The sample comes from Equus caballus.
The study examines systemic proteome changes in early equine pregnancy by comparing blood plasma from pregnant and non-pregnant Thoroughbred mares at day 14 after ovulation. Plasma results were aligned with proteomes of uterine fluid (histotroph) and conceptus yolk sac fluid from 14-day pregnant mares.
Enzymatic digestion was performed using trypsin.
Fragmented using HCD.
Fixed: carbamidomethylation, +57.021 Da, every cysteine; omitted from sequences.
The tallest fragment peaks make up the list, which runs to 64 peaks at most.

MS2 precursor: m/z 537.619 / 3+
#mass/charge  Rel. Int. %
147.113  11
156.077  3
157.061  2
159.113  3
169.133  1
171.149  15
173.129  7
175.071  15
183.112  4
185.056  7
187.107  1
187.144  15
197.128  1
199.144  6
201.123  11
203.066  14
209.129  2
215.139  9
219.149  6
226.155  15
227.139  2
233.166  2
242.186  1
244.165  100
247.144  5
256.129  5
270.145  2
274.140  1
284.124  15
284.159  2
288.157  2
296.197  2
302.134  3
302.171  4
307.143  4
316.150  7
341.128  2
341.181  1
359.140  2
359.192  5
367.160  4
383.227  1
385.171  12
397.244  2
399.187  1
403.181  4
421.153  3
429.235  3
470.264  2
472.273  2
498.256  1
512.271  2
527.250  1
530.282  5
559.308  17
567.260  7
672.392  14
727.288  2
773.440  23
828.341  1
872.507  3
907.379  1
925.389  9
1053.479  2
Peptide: VVVFIKPTCPYCK [fairly high]
Modifications: only the fixed ones
Molecular formula: C75H119N17O18S2
Calculated mass: 1609.8360 Da
Share of listed intensity explained: 14%
Backbone bonds with an ion: 8 of 12
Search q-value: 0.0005
Source protein: Glutaredoxin-1 (GLRX, A0A5F5PPQ9)
Interpreted peaks: y_1 = 147.113; y_2 = 307.143; y_4 = 567.260; y_5 = 727.288; y_6 = 828.341; y_7 = 925.389; y_8 = 1053.479; y_8^2 = 527.250; b_2 = 199.144; y_7-H2O = 907.379; a_2 = 171.149
Looks chimeric with: DSVTISLDPK (2+), giving b_2 = 203.066; y_2 = 244.165; b_3 = 302.134; y_3 = 359.192; b_4 = 403.181; y_4 = 472.273; y_5 = 559.308; y_6 = 672.392; y_7 = 773.440; y_8 = 872.507